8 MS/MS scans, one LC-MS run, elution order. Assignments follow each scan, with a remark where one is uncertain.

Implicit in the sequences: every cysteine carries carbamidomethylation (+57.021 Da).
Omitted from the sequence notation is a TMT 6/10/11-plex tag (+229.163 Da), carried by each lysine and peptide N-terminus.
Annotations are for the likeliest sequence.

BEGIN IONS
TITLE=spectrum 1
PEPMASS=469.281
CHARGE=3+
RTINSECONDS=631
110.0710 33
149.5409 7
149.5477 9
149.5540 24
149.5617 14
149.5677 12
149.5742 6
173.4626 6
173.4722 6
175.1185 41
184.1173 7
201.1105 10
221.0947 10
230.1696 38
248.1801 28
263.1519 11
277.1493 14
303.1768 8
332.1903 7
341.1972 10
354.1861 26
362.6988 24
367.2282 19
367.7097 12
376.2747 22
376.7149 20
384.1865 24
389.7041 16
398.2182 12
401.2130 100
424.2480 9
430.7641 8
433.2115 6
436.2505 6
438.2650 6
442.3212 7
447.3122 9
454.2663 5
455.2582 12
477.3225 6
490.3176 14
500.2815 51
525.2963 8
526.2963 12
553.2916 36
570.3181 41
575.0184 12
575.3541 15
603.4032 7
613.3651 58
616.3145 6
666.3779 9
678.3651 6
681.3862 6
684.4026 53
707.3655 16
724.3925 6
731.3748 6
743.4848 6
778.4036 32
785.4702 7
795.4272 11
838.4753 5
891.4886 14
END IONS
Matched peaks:
376.27 → y(1) +K
490.32 → y(2) +N
603.40 → y(3) +L
438.27 → b(2) +AH
666.38 → b(4) +LD
110.07 → H immonium
230.17 → tag ion
Possible peptides: {"AHLDHLNK": "65%", "HALDHLNK": "10%", "AHDLHLNK": "10%"}
Two adjacent residues could be the other way round.
Measured neutral mass: 1404.821 Da

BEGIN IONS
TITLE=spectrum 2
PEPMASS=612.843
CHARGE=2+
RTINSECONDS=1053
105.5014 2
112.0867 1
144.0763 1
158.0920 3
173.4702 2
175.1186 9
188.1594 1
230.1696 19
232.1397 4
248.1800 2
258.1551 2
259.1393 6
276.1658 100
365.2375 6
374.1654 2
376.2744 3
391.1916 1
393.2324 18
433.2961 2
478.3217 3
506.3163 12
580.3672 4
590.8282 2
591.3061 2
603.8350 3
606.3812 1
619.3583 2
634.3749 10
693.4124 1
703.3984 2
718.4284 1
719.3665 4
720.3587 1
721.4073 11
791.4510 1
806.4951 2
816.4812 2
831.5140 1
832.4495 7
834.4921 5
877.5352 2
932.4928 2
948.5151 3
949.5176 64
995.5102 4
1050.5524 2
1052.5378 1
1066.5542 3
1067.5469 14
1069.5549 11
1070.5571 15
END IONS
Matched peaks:
175.12 → y(1) +R
276.17 → y(2) +T
391.19 → y(3) +D
591.31 → y(5) +SL
719.37 → y(6) +Q
832.45 → y(7) +I
393.23 → b(1) +Y
506.32 → b(2) +I
634.37 → b(3) +Q
721.41 → b(4) +S
834.49 → b(5) +L
949.52 → b(6) +D
158.09 → y(1)-NH3
258.16 → y(2)-H2O
259.14 → y(2)-NH3
374.17 → y(3)-NH3
703.40 → b(4)-H2O
816.48 → b(5)-H2O
932.49 → b(6)-NH3
365.24 → a(1)
478.32 → a(2)
606.38 → a(3)
693.41 → a(4)
806.50 → a(5)
603.84 → p-H2O^2+
112.09 → R-NH3 immonium
230.17 → tag ion
Possible peptides: {"YIQSLDTR": "99%"}
PTMs: only the fixed ones; Theoretical neutral mass: 1223.6713 Da; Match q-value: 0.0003; Measured neutral mass: 1223.671 Da
Probable second peptide in the scan: YIVADGK (2+, m/z 612.37): y(1) 376.27, y(2) 433.30, y(4) 619.36, y(5) 718.43, b(5) 791.45, y(6) 831.51

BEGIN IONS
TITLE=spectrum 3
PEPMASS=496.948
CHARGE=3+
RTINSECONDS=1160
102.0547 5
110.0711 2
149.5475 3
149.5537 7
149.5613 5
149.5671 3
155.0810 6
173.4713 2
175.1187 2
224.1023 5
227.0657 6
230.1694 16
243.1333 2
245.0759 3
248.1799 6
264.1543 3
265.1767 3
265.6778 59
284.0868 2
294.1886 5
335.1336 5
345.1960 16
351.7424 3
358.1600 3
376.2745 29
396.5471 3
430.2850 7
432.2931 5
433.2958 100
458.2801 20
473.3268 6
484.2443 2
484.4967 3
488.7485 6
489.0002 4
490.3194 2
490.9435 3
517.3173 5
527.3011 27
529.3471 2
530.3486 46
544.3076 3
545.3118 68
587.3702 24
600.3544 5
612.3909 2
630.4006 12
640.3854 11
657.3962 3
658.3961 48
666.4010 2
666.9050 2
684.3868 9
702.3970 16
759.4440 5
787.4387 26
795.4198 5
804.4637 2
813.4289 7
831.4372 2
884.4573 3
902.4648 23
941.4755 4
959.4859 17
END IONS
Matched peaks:
376.27 → y(1) +K
433.30 → y(2) +G
530.35 → y(3) +P
265.68 → y(3)^2+
587.37 → y(4) +G
294.19 → y(4)^2+
702.40 → y(5) +D
831.44 → y(6) +E
345.20 → b(1) +D
458.28 → b(2) +I
545.31 → b(3) +S
658.40 → b(4) +L
787.44 → b(5) +E
902.46 → b(6) +D
959.49 → b(7) +G
684.39 → y(5)-H2O
813.43 → y(6)-H2O
527.30 → b(3)-H2O
640.39 → b(4)-H2O
884.46 → b(6)-H2O
941.48 → b(7)-H2O
430.29 → a(2)
517.32 → a(3)
630.40 → a(4)
759.44 → a(5)
490.94 → p-H2O^3+
155.08 → GP internal
227.07 → ED-H2O internal
243.13 → LE internal
245.08 → ED internal
358.16 → LED internal
102.05 → E immonium
230.17 → tag ion
Possible peptides: {"DISLEDGPGK": "99%"}
PTMs: only the fixed ones; Theoretical neutral mass: 1487.8237 Da; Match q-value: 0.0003; Measured neutral mass: 1487.822 Da

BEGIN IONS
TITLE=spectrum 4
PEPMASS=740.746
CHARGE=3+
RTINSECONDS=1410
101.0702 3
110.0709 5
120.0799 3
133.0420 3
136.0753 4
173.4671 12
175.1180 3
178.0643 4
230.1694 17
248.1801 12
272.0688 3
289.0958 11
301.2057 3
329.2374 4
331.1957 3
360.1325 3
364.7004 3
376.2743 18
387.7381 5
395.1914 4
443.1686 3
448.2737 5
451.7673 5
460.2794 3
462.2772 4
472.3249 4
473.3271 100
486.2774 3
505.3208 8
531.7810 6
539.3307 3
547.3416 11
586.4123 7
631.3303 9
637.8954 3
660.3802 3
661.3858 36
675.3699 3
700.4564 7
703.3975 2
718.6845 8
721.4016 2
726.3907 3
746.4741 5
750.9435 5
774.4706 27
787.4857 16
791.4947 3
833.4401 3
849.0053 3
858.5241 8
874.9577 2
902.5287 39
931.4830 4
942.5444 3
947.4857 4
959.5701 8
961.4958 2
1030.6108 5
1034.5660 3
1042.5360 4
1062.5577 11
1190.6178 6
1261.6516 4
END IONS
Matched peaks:
376.27 → y(1) +K
473.33 → y(2) +P
586.41 → y(3) +I
700.46 → y(4) +N
787.49 → y(5) +S
858.52 → y(6) +A
959.57 → y(7) +T
1030.61 → y(8) +A
301.21 → b(1) +A
448.27 → b(2) +F
547.34 → b(3) +V
661.39 → b(4) +N
774.47 → b(5) +I
902.53 → b(6) +Q
1062.56 → b(7) +C
1190.62 → b(8) +Q
1261.65 → b(9) +A
942.54 → y(7)-NH3
746.47 → a(5)
1034.57 → a(7)
289.10 → QC internal
360.13 → CQA internal
101.07 → Q immonium
120.08 → F immonium
133.04 → C(cam) immonium
230.17 → tag ion
Possible peptides: {"AFVNIQCQATASNIPK": "99%"}
PTMs: only the fixed ones; Theoretical neutral mass: 2219.2138 Da; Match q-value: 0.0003; Measured neutral mass: 2219.216 Da

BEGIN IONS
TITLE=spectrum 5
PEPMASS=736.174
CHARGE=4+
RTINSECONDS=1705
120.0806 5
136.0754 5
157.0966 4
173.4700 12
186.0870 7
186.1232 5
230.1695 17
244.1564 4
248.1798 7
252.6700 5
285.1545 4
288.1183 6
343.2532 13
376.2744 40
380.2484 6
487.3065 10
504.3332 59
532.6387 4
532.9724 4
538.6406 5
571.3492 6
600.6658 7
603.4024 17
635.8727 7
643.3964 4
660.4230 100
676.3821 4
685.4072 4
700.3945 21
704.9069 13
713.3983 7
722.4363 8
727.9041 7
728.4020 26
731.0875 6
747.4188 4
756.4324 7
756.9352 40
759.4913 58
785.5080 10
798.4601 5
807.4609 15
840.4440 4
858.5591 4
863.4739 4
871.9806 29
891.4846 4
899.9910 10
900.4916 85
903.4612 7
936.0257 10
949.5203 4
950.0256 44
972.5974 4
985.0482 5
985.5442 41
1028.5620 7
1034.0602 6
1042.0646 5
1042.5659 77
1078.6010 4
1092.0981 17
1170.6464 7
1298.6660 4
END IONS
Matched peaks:
376.27 → y(1) +K
504.33 → y(2) +Q
252.67 → y(2)^2+
603.40 → y(3) +V
660.42 → y(4) +G
759.49 → y(5) +V
380.25 → y(5)^2+
858.56 → y(6) +V
972.60 → y(7) +N
343.25 → b(1) +L
571.35 → b(6)^2+
635.87 → b(7)^2+ +E
700.39 → b(8)^2+ +E
756.94 → b(9)^2+ +I
807.46 → b(10)^2+ +T
871.98 → b(11)^2+ +E
900.49 → b(12)^2+ +G
950.03 → b(13)^2+ +V
985.54 → b(14)^2+ +A
1042.57 → b(15)^2+ +N
1092.10 → b(16)^2+ +V
487.31 → y(2)-NH3
244.16 → y(2)-NH3^2+
643.40 → y(4)-NH3
798.46 → b(10)-H2O^2+
863.47 → b(11)-NH3^2+
891.48 → b(12)-H2O^2+
1034.06 → b(15)-NH3^2+
157.10 → GV internal
186.09 → AN internal
285.15 → VAN internal
288.12 → TEG internal
230.17 → tag ion
Possible peptides: {"LPEQSKEEITEGVANVVGVQK": "99%"}
PTMs: only the fixed ones; Theoretical neutral mass: 2940.6740 Da; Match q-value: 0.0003; Measured neutral mass: 2940.667 Da

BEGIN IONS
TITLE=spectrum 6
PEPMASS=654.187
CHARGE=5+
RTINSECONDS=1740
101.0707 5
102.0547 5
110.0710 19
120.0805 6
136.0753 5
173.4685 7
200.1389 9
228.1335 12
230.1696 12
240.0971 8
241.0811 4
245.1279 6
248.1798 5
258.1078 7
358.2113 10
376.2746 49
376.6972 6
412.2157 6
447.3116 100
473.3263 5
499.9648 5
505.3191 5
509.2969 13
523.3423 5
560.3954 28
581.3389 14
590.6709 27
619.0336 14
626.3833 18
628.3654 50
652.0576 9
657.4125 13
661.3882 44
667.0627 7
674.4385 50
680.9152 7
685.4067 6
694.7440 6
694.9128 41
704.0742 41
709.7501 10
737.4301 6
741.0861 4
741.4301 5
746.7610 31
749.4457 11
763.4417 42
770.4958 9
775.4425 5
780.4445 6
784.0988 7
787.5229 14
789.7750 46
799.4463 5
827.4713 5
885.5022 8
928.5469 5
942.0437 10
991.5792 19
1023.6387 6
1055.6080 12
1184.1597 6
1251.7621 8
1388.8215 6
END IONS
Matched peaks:
376.27 → y(1) +K
447.31 → y(2) +A
560.40 → y(3) +L
674.44 → y(4) +N
787.52 → y(5) +L
505.32 → b(7)^2+
1251.76 → b(9) +IE
626.38 → b(9)^2+
1388.82 → b(10) +H
694.91 → b(10)^2+
763.44 → b(11)^2+ +H
509.30 → b(11)^3+
885.50 → b(13)^2+ +PF
590.67 → b(13)^3+
942.04 → b(14)^2+ +L
628.37 → b(14)^3+
991.58 → b(15)^2+ +V
661.39 → b(15)^3+
1055.61 → b(16)^2+ +Q
704.07 → b(16)^3+
746.76 → b(17)^3+ +Q
1184.16 → b(18)^2+ +E
789.78 → b(18)^3+
827.47 → b(19)^3+ +L
657.41 → y(4)-NH3
770.50 → y(5)-NH3
200.14 → VQ-CO internal
228.13 → VQ internal
240.10 → QE-H2O internal
245.13 → PF internal
258.11 → QE internal
358.21 → PFL internal
101.07 → Q immonium
102.05 → E immonium
110.07 → H immonium
120.08 → F immonium
230.17 → tag ion
Possible peptides: {"IRPATLQIEHHPFLVQQELLNLAK": "99%"}
PTMs: only the fixed ones; Theoretical neutral mass: 3265.9069 Da; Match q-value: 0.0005; Measured neutral mass: 3265.899 Da

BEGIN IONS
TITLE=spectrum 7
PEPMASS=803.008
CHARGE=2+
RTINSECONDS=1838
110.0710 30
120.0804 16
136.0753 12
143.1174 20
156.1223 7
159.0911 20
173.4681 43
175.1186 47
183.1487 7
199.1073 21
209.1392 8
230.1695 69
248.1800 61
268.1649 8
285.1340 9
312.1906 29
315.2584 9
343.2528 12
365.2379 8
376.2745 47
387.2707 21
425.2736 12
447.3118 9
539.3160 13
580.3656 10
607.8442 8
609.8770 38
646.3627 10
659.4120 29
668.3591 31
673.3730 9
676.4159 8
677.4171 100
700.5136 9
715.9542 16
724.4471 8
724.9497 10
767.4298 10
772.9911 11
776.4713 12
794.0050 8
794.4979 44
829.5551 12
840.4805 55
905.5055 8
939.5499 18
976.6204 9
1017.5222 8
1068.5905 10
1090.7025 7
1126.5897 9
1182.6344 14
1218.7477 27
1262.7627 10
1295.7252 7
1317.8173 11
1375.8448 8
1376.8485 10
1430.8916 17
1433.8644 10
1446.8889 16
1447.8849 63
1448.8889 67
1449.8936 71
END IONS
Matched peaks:
175.12 → y(1) +R
387.27 → y(3) +VL
776.47 → y(6) +FIE
905.51 → y(7) +E
1262.76 → y(8) +K
343.25 → b(1) +L
700.51 → b(2) +K
829.56 → b(3) +E
976.62 → b(4) +F
1218.75 → b(6) +IE
609.88 → b(6)^2+
1317.82 → b(7) +V
659.41 → b(7)^2+
1430.89 → b(8) +L
715.95 → b(8)^2+
315.26 → a(1)
794.01 → p-H2O^2+
794.50 → p-NH3^2+
120.08 → F immonium
230.17 → tag ion
Possible peptides: {"LKEFIEVLR": "99%"}
PTMs: only the fixed ones; Theoretical neutral mass: 1604.0067 Da; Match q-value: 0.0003; Measured neutral mass: 1604.001 Da

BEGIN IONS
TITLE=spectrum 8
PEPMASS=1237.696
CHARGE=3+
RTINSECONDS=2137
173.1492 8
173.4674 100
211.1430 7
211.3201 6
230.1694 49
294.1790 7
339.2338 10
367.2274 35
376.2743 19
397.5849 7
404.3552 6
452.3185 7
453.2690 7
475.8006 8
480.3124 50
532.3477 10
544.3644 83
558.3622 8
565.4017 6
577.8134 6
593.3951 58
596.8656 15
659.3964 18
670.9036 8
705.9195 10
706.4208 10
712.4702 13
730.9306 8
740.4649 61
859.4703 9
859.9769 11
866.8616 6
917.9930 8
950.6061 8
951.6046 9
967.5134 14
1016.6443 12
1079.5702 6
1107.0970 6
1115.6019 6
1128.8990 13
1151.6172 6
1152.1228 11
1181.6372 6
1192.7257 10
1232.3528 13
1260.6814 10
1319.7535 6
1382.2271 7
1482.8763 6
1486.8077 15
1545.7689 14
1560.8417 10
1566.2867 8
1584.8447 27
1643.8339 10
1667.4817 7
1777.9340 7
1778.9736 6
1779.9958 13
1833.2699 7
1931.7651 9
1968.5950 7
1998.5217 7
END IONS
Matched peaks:
376.27 → y(1) +K
544.36 → y(3) +PA
659.40 → y(4) +D
1016.64 → y(5) +K
558.36 → y(6)^2+ +V
859.47 → y(11)^2+
1115.60 → y(16)^2+
367.23 → b(1) +H
480.31 → b(2) +L
593.40 → b(3) +L
740.46 → b(4) +F
950.61 → b(6) +PL
475.80 → b(6)^2+
532.35 → b(7)^2+ +L
1192.73 → b(8) +E
596.87 → b(8)^2+
705.92 → b(10)^2+ +FA
670.90 → y(8)-H2O^2+
1107.10 → y(16)-NH3^2+
339.23 → a(1)
452.32 → a(2)
565.40 → a(3)
712.47 → a(4)
211.14 → PL internal
453.27 → PLLE internal
230.17 → tag ion
706.42 → b(10)^2+ M+1
859.98 → y(11)^2+ M+1
951.60 → b(6) M+1
Possible peptides: {"HLLFPLLEFAAGQLVDEETNEVKDPAK": "90%"}
PTMs: only the fixed ones; Theoretical neutral mass: 3710.0539 Da; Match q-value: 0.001; Measured neutral mass: 3710.066 Da

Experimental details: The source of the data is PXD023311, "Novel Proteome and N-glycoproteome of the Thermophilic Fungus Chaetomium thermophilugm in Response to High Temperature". The specimen is from Thermochaetoides thermophila. Sample details: strain: CGMCC 3.17990; material: mycelium; medium: CCM medium; time: 3 days growth; temperature: 30, 50 and 55 °C mixed in one TMT set; fraction: 6. Digestion of the proteins employed trypsin. Measured on Q Exactive Plus (HCD).